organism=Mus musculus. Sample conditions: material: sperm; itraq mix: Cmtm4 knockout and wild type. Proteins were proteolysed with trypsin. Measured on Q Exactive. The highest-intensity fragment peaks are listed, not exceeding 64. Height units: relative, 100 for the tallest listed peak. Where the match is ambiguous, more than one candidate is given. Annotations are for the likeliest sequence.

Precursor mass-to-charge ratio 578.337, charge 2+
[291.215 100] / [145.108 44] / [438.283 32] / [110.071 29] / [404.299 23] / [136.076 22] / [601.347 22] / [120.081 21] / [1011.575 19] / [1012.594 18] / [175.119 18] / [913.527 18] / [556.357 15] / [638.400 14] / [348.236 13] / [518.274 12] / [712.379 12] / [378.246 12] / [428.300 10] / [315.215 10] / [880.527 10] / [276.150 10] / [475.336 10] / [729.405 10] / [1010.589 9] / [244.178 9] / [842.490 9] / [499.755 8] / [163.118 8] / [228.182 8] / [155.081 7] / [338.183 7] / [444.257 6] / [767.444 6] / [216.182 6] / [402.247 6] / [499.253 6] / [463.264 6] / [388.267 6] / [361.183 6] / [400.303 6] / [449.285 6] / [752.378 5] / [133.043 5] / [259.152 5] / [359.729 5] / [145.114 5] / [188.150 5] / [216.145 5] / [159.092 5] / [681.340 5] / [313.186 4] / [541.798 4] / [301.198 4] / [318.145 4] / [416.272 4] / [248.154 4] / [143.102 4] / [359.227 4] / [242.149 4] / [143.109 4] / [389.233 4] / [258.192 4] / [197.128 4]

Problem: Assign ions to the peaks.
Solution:
291.215 → y1
404.299 → y2
475.336 → y3
638.400 → y4
767.444 → y5
880.527 → y6
276.150 → b1
389.233 → b2
518.274 → b3
681.340 → b4
752.378 → b5
248.154 → a1
136.076 → imm(Y)
145.108 → intact tag

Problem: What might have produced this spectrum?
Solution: (itraq4)-MLEYALK(itraq4)
Assignment confidence: very high
Other contenders: none